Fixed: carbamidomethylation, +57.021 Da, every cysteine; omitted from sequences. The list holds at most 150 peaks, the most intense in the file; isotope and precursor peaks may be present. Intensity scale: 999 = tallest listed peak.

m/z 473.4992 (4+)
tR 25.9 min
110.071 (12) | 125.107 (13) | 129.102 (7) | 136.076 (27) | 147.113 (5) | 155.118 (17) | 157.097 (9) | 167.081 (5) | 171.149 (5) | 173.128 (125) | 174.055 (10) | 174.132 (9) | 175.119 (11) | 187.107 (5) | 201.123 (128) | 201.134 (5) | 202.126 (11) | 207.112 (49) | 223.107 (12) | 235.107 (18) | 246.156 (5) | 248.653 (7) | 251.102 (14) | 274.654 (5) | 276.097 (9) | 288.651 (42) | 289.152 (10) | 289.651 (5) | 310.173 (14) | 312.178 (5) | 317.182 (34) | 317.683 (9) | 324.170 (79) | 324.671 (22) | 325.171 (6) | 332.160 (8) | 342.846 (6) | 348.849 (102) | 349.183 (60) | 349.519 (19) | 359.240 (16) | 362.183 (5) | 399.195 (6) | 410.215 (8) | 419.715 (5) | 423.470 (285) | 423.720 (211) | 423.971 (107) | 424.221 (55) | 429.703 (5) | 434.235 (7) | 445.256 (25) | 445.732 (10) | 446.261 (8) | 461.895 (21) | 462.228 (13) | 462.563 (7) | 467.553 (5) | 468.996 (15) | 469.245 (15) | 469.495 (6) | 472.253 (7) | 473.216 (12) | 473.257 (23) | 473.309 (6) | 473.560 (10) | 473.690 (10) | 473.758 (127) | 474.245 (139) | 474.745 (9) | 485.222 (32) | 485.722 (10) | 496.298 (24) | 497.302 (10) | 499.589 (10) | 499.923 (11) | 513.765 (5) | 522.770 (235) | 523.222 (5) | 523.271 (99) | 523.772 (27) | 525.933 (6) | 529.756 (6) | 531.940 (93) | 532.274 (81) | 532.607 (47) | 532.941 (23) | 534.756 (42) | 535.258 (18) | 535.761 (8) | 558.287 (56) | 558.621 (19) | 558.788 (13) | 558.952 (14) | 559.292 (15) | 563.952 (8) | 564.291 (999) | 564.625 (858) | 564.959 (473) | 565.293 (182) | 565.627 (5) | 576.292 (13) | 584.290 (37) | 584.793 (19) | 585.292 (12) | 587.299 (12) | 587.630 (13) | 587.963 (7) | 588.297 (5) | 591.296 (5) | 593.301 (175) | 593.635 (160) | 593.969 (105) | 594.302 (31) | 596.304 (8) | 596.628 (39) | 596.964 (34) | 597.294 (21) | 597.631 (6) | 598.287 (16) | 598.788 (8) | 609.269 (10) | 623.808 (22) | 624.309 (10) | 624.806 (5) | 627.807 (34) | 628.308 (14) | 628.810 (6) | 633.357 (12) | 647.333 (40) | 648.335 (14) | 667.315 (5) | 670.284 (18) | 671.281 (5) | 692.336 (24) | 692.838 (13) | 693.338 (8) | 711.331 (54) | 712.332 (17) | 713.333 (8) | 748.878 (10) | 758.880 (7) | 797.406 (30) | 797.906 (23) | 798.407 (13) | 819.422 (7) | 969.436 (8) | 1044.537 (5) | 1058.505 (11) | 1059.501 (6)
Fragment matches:
  175.12 y1
  246.16 y2
  359.24 y3
  496.30 y4
  248.65 y4++
  633.36 y5
  317.18 y5++
  819.42 y7
  410.22 y7++
  445.73 y8++
  1044.54 y10
  522.77 y10++
  348.85 y10+++
  558.29 y11++
  623.81 y12++
  692.34 y13++
  461.90 y13+++
  748.88 y14++
  499.59 y14+++
  797.41 y15++
  531.94 y15+++
  564.29 y16+++
  423.47 y16++++
  593.30 y17+++
  201.12 b2
  513.77 y10-H2O++
  173.13 a2
  469.00 prec-H2O++++
  469.25 prec-NH3++++
  445.26 internal PPLH
  576.29 internal PPLHM
  647.33 internal PPLHMA
  110.07 immonium H
  174.13 a2 13C
  202.13 b2 13C
  317.68 y5++ 13C
  349.18 y10+++ 13C
  349.52 y10+++ 13C2
  423.72 y16++++ 13C
  423.97 y16++++ 13C2
  424.22 y16++++ 13C3
  446.26 internal PPLH 13C
  462.23 y13+++ 13C
  462.56 y13+++ 13C2
  469.50 prec-NH3++++ 13C
  497.30 y4 13C
  499.92 y14+++ 13C
  523.27 y10++ 13C
  523.77 y10++ 13C2
  532.27 y15+++ 13C
  532.61 y15+++ 13C2
  532.94 y15+++ 13C3
  558.79 y11++ 13C
  559.29 y11++ 13C2
  564.63 y16+++ 13C
  564.96 y16+++ 13C2
  565.29 y16+++ 13C3
  593.64 y17+++ 13C
  593.97 y17+++ 13C2
  594.30 y17+++ 13C3
  624.31 y12++ 13C
  624.81 y12++ 13C2
  648.34 internal PPLHMA 13C
  692.84 y13++ 13C
  693.34 y13++ 13C2
  797.91 y15++ 13C
  798.41 y15++ 13C2
Peptide call: LSPPLHMAPGAGEHHLAR
Est. probability: 99%
Chemical formula: C83H131N27O22S
Monoisotopic mass: 1889.9683 Da
Precursor error: -0.3 ppm
Explained intensity: 79%
Residues the ladder does not order: P9-G10, G12-E13

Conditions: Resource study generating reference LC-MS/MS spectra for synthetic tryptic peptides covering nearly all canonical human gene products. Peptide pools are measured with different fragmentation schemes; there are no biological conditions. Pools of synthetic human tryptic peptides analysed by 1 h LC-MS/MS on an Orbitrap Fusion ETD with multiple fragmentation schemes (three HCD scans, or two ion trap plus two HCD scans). Sample conditions: run type: standard. MS/MS fragmentation: HCD. Origin: chemical peptide synthesis.